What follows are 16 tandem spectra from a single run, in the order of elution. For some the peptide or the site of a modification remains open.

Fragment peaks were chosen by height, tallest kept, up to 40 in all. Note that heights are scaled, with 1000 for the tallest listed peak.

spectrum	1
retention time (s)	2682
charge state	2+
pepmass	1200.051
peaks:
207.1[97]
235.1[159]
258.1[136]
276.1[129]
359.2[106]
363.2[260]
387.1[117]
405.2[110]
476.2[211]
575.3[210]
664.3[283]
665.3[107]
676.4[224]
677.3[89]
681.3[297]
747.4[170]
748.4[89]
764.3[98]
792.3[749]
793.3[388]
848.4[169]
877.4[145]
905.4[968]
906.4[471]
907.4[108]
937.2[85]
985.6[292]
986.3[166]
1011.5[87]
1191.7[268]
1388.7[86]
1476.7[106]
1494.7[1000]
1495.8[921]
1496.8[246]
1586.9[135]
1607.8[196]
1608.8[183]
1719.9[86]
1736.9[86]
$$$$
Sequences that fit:
1. C[Carbamidomethyl]N[Ammonia-loss]TAPHQIPQEEYTATGLEEK (confidence 0.65)
2. C[Carbamidomethyl]NTAPHQ[Ammonia-loss]IPQEEYTATGLEEK (confidence 0.05)
3. anything else (confidence 0.30)
Fragment assignments (top candidate):
y2	276.1
y3	405.2
y5	575.3
y6	676.4
y7	747.4
y8	848.4
y9	1011.5
y13	1494.7
y14	1607.8
y16^2	937.2
y17^2	985.6
b2	258.1
b3	359.2
b6	664.3
b7	792.3
b8	905.4
b12	1388.7
y3-H2O	387.1
y13-H2O	1476.7
a7	764.3
a8	877.4
b6 M+1	665.3
y6 M+1	677.3
y7 M+1	748.4
b7 M+1	793.3
b8 M+1	906.4
y13 M+1	1495.8
y14 M+1	1608.8

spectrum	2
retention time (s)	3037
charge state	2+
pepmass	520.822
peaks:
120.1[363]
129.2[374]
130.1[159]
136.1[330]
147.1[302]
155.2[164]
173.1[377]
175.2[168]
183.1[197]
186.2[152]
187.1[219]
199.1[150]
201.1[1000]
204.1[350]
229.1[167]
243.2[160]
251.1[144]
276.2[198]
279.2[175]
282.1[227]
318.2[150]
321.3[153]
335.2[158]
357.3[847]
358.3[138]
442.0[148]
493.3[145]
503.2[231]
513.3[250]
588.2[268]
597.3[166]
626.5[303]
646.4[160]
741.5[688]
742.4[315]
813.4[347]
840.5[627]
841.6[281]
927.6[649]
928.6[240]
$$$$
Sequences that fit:
1. LSVDLK[Formyl]PLK (confidence 0.90)
Fragment assignments:
y1	147.1
y3	357.3
y4	513.3
y5	626.5
y6	741.5
y7	840.5
y8	927.6
b2	201.1
y1-H2O	129.2
y2-NH3	243.2
b2-H2O	183.1
a2	173.1
y3 M+1	358.3
y6 M+1	742.4
y7 M+1	841.6
y8 M+1	928.6

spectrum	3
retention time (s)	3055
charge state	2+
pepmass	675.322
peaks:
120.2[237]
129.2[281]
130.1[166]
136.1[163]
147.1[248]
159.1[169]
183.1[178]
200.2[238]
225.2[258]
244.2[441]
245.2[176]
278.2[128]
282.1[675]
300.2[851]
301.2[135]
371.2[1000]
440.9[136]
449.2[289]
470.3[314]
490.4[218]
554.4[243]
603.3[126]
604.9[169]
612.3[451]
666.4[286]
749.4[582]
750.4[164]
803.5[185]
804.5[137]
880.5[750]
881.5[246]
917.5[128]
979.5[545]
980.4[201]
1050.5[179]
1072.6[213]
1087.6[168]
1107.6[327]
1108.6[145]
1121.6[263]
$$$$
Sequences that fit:
1. [Formyl]-LTGAVMHYGNMK (confidence 0.90)
Fragment assignments:
y1	147.1
y2	278.2
y4	449.2
y5	612.3
y6	749.4
y7	880.5
y7^2	440.9
y8	979.5
y8^2	490.4
y9	1050.5
y10	1107.6
y10^2	554.4
y11^2	604.9
b3	300.2
b4	371.2
b5	470.3
b10	1072.6
y1-H2O	129.2
b2-H2O	225.2
b3-H2O	282.1
p-H2O^2	666.4
imm(Y)	136.1
y6 M+1	750.4
y7 M+1	881.5
y8 M+1	980.4
y10 M+1	1108.6

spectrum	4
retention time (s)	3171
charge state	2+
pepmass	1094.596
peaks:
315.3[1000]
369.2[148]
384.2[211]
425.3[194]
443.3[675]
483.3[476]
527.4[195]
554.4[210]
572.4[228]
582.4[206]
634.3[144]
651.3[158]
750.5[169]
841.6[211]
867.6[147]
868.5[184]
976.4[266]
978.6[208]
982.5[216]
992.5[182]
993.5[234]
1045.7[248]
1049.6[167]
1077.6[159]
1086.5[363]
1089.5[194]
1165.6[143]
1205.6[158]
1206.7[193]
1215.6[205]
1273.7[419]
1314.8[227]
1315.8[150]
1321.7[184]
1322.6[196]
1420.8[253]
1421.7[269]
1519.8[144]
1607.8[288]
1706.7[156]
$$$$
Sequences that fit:
1. VPTANVSVVDLTC[Trioxidation]RLEKPAK (confidence 0.75)
2. anything else (confidence 0.25)
Fragment assignments:
y3	315.3
y4	443.3
y5	572.4
y7	841.6
y8	992.5
y10	1206.7
y11	1321.7
y12	1420.8
y13	1519.8
b4	369.2
b5	483.3
b6	582.4
b9	867.6
b10	982.5
y4-H2O	425.3
b7-H2O	651.3
b8-H2O	750.5
b11-H2O	1077.6
a6 or y5-H2O	554.4
p-NH3^2	1086.5
y12 M+1	1421.7

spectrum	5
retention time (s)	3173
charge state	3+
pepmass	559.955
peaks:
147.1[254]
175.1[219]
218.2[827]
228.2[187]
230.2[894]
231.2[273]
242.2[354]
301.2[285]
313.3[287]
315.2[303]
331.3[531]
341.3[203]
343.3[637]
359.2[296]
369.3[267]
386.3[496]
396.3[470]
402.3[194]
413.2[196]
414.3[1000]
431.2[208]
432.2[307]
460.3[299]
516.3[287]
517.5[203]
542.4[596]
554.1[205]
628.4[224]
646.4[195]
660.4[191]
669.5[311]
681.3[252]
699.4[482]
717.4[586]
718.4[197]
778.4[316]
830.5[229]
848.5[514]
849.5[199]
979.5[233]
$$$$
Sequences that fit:
1. [Formyl]-KAITDAAMMAEELKK (confidence 0.75)
2. K[Formyl]AITDAAMMAEELKK (confidence 0.05)
3. anything else (confidence 0.20)
Fragment assignments (top candidate):
y1	147.1
y5	646.4
y6	717.4
y6^2	359.2
y7	848.5
y8	979.5
y11^3	413.2
y12^2	669.5
b2	228.2
b3	341.3
b6	628.4
b7	699.4
b8	830.5
y12-H2O^2	660.4
b7-H2O	681.3
a3	313.3
p-H2O^3	554.1
y6 M+1	718.4
y7 M+1	849.5

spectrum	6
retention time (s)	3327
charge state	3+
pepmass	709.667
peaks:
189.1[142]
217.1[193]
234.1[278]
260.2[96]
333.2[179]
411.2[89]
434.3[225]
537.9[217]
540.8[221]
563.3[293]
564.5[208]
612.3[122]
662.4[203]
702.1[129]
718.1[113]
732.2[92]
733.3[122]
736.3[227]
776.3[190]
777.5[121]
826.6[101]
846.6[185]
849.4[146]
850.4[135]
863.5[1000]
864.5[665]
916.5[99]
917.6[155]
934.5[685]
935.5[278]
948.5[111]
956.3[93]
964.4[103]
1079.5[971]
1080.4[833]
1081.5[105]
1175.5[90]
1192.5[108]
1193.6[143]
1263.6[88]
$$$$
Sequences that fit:
1. SEMKMEIDDLASN[Deamidated]VETVSK (confidence 0.70)
2. anything else (confidence 0.30)
Fragment assignments:
y2	234.1
y3	333.2
y4	434.3
y5	563.3
y6	662.4
y7	777.5
y8	864.5
y15^2	826.6
y17^2	956.3
b2	217.1
b6	736.3
b7	849.4
b8	964.4
b9	1079.5
b10	1192.5
b11	1263.6
b13^2	733.3
b10-NH3	1175.5
a2	189.1
b9 M+1	1080.4

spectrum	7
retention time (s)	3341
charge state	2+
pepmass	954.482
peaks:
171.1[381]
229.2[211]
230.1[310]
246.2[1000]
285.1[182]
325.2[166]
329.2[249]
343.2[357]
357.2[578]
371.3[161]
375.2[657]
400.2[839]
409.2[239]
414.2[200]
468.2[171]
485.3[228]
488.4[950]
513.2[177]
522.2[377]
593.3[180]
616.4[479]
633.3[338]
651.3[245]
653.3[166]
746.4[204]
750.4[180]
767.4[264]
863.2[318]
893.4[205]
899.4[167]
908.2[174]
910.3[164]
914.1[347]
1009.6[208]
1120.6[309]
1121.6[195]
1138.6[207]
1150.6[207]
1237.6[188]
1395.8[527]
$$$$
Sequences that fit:
1. AVNDLGTVEIEC[Trioxidation]KLEVK (confidence 0.90)
Fragment assignments:
y2	246.2
y3	375.2
y4	488.4
y5	616.4
y6	767.4
y8	1009.6
y9	1138.6
y10	1237.6
y12	1395.8
b2	171.1
b3	285.1
b4	400.2
b5	513.2
b9	899.4
y2-NH3	229.2
y6-NH3	750.4
b7-H2O	653.3
a5	485.3

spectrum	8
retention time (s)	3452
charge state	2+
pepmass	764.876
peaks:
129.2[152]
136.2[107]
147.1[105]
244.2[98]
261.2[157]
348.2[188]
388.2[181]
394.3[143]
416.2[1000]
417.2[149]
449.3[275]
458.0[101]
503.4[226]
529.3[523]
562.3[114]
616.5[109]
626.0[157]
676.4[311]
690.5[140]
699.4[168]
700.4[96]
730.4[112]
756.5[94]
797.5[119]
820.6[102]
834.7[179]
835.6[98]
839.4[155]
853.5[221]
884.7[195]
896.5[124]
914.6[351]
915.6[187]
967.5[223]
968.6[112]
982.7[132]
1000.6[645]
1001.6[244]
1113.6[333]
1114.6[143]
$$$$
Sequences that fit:
1. [Formyl]-SYHIFYQITSNK (confidence 0.90)
Fragment assignments:
y1	147.1
y2	261.2
y3	348.2
y4	449.3
y5	562.3
y6	690.5
y7	853.5
y8	1000.6
y9	1113.6
b3	416.2
b4	529.3
b5	676.4
b6	839.4
b7	967.5
y1-H2O	129.2
y2-NH3	244.2
a3	388.2
y10^2 or b10-H2O^2	626.0
imm(Y)	136.2
b3 M+1	417.2
b7 M+1	968.6
y8 M+1	1001.6
y9 M+1	1114.6

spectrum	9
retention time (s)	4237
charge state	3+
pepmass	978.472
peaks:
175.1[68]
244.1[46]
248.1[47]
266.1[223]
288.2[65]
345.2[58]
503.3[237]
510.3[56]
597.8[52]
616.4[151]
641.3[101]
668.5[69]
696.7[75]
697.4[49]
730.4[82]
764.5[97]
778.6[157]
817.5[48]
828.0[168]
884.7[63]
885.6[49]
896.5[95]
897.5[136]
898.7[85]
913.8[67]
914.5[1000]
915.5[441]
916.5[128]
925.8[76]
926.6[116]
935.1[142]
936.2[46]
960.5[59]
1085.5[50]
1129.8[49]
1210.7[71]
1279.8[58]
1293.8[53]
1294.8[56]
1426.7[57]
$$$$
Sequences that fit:
1. AGHPFM[Oxidation]WNQHLGYVLTC[Trioxidation]PSNLGTGLR (confidence 0.80)
2. AGHP[Oxidation]FMWNQHLGYVLTC[Trioxidation]PSNLGTGLR (confidence 0.05)
3. anything else (confidence 0.15)
Fragment assignments (top candidate):
y1	175.1
y2	288.2
y5	503.3
y6	616.4
y7	730.4
y8	817.5
y9	914.5
y12	1279.8
b3	266.1
b5	510.3
b9	1085.5
b11^2	668.5
b13^2	778.6
b14^2	828.0
b16^2	935.1
y9-H2O	896.5
y9-NH3	897.5
b3-H2O	248.1
y9-NH3 M+1	898.7
y9 M+1	915.5

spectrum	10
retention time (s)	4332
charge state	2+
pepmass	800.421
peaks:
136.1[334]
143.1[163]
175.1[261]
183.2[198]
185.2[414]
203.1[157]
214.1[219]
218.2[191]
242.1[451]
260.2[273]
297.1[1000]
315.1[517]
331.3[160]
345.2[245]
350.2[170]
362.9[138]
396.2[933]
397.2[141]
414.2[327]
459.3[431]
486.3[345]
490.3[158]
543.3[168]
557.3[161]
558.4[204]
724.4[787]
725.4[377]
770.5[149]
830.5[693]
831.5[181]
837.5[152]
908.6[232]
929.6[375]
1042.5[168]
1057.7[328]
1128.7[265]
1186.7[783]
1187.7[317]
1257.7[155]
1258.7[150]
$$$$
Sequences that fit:
1. [Formyl]-GQTVEQVSNAVGALAK (confidence 0.85)
2. anything else (confidence 0.15)
Fragment assignments:
y2	218.2
y3	331.3
y5	459.3
y6	558.4
y9	830.5
y10	929.6
y11	1057.7
y12	1186.7
b2	214.1
b3	315.1
b4	414.2
b5	543.3
b7	770.5
b10	1042.5
b3-H2O	297.1
b4-H2O	396.2
y9 M+1	831.5
y12 M+1	1187.7

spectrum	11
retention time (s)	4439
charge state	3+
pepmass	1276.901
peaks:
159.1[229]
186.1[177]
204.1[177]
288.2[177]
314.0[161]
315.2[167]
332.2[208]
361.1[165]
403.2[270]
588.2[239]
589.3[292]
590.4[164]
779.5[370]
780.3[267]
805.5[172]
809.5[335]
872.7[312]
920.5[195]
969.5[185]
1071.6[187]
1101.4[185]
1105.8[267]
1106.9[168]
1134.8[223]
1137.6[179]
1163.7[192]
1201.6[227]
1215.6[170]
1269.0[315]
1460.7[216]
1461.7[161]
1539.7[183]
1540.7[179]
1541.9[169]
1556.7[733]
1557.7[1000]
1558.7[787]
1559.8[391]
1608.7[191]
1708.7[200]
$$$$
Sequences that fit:
1. GQGEYSGSWSHGFEVVGGYTWPSGN[Deamidated]TYQGYWAQGK (confidence 0.40)
2. GQGEYSGSWSHGFEVVGGYTWPSGNTYQ[Deamidated]GYWAQGK (confidence 0.25)
3. GQGEYSGSWSHGFEVVGGYTWPSGNTYQGYWAQGK at M+1 (confidence 0.20)
4. anything else (confidence 0.15)
Fragment assignments (top candidate):
y2	204.1
y3	332.2
y4	403.2
y5	589.3
y7	809.5
y10	1201.6
y13	1460.7
y14	1557.7
y14^2	779.5
y15^2	872.7
b2	186.1
b15	1608.7
y3-NH3	315.2
y8-NH3	920.5
b12-H2O or y33^3	1215.6
imm(W)	159.1
y13 M+1	1461.7
y14 M+1	1558.7

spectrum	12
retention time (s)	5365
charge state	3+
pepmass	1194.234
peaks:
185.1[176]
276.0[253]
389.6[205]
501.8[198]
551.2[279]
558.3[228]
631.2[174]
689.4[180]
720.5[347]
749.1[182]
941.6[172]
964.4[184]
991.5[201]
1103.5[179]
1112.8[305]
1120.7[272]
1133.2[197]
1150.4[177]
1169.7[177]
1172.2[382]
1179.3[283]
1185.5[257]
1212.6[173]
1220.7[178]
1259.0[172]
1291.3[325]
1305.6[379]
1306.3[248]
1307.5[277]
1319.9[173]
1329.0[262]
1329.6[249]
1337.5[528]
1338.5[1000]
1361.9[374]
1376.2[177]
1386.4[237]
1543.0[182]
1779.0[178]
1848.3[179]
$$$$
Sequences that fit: no reliable match

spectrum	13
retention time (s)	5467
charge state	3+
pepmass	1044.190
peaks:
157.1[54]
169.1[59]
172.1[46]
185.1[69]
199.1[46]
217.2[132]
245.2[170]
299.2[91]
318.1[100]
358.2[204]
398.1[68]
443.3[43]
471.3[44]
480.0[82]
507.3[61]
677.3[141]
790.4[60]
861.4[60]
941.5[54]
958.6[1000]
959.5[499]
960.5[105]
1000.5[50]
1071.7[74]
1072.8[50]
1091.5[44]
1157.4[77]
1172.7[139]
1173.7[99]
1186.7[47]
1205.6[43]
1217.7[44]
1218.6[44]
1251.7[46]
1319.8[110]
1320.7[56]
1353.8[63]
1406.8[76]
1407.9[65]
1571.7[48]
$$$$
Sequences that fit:
1. MLLIEDMTKEDAGNYSFTIPALGLSTSGR (confidence 0.90)
Fragment assignments:
y5	507.3
y7	677.3
y8	790.4
y9	861.4
y10	958.6
y10^2	480.0
y11	1071.7
y12	1172.7
y13	1319.8
y14	1406.8
y28^3	1000.5
b2	245.2
b3	358.2
b4	471.3
y1-H2O	157.1
y10-NH3	941.5
b10-H2O	1186.7
b22-H2O^2	1218.6
a2	217.2
a4	443.3
y10 M+1	959.5
y11 M+1	1072.8
y12 M+1	1173.7
y13 M+1	1320.7
y14 M+1	1407.9

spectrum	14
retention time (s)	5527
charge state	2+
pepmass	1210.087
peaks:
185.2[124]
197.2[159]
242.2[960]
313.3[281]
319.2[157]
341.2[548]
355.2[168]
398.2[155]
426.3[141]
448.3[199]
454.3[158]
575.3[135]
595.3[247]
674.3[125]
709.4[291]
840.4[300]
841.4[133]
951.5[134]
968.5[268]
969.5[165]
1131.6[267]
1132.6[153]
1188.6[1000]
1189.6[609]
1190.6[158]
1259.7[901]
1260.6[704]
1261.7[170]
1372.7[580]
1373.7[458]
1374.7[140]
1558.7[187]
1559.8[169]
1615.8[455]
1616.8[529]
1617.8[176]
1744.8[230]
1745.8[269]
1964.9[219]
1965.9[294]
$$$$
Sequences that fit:
1. GALVLGYEGWLAGYQ[Deamidated]MNFETAK (confidence 0.45)
2. GALVLGYEGWLAGYQMNFETAK at M+1 (confidence 0.35)
3. anything else (confidence 0.20)
Fragment assignments (top candidate):
y3	319.2
y4	448.3
y5	595.3
y6	709.4
y7	840.4
y8	969.5
y9	1132.6
y10	1189.6
y11	1260.6
y12	1373.7
y13	1559.8
y14	1616.8
y15	1745.8
y17	1965.9
b3	242.2
b4	341.2
b5	454.3
b7	674.3
y8-H2O	951.5
a4	313.3
a5	426.3
a11	1131.6
y7 M+1	841.4
y10 M+1	1190.6
y11 M+1	1261.7
y12 M+1	1374.7
y14 M+1	1617.8

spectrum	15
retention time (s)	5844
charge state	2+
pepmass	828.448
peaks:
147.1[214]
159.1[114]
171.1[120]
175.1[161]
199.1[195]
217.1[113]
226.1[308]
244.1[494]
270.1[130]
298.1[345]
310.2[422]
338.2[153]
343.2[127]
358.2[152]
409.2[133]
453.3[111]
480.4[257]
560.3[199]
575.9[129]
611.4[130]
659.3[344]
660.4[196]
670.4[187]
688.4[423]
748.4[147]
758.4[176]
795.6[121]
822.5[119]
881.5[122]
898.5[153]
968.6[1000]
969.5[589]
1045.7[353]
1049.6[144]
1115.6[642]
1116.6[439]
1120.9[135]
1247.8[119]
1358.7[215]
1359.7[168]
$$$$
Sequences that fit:
1. [Formyl]-GLVDKFPLFMAVYK (confidence 0.85)
2. anything else (confidence 0.15)
Fragment assignments:
y1	147.1
y2	310.2
y3	409.2
y4	480.4
y5	611.4
y6	758.4
y8	968.6
y9	1115.6
y11	1358.7
b2	199.1
b3	298.1
b6	688.4
b8	898.5
b9	1045.7
b6-H2O	670.4
b8-NH3	881.5
a2	171.1
a3	270.1
y8 M+1	969.5
y9 M+1	1116.6
y11 M+1	1359.7

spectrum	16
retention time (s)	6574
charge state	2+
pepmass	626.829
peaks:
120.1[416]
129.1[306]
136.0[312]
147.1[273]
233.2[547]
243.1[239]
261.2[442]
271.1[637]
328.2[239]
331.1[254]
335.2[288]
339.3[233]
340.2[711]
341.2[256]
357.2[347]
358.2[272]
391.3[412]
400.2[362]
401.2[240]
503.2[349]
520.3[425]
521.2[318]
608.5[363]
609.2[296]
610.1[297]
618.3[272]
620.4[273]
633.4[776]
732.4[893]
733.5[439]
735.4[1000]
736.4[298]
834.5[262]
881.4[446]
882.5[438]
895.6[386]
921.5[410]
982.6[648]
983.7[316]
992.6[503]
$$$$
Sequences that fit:
1. [Formyl]-IESYVIEMLK (confidence 0.85)
2. anything else (confidence 0.15)
Fragment assignments:
y1	147.1
y3	391.3
y4	520.3
y5	633.4
y6	732.4
y7	895.6
y8	982.6
b2	271.1
b3	358.2
b5	620.4
y1-H2O	129.1
b3-H2O	340.2
b4-H2O	503.2
a2	243.1
a7	834.5
imm(Y)	136.0
y8 M+1	983.7

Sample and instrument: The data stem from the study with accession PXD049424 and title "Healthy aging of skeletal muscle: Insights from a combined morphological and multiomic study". Sample source (organism): Homo sapiens. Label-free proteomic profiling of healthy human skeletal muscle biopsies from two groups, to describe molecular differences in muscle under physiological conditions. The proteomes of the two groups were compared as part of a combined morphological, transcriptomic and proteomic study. Sample details: material: skeletal muscle biopsy; clinical group: healthy (no neuromuscular disorder); extract: whole tissue protein lysate, tryptic digest. Digestion enzyme: trypsin. The spectra come from Orbitrap Fusion Lumos, and fragmentation was by HCD. MS2 resolution: low (0.5 m/z tolerance).